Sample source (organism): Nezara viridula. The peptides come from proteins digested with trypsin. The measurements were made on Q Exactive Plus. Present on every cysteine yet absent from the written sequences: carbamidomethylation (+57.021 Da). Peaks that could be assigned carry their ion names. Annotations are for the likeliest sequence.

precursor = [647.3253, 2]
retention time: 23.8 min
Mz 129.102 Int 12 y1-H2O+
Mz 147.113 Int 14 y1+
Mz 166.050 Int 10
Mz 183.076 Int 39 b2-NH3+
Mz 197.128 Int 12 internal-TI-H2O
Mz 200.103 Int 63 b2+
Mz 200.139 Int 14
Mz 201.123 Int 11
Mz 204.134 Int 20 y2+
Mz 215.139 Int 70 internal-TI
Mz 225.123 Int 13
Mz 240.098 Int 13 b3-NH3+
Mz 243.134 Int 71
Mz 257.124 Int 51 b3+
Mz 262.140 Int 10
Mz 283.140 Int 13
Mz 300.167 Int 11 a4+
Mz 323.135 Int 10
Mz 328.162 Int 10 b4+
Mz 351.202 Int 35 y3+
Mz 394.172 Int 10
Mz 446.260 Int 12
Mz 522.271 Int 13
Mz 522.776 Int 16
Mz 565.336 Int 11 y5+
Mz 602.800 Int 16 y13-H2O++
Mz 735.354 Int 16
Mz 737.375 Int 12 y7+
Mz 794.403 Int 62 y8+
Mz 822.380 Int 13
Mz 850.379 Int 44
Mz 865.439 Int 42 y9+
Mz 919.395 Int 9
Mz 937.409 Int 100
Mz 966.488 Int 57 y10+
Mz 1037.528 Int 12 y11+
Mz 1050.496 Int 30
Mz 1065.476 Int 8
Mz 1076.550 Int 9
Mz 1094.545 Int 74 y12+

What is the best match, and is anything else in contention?
AQGATAGGDTIFGK [99%]

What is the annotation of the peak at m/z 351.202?
m/z 351.202 is y3+: the last 3 residues (FGK), charge 1+.

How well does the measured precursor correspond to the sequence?
theoretical_mz=647.3253; error=0.0 ppm.

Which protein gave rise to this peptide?
HIT domain-containing protein (NEZAVI_LOCUS10652, A0A9P0MT72), residues 39 to 52.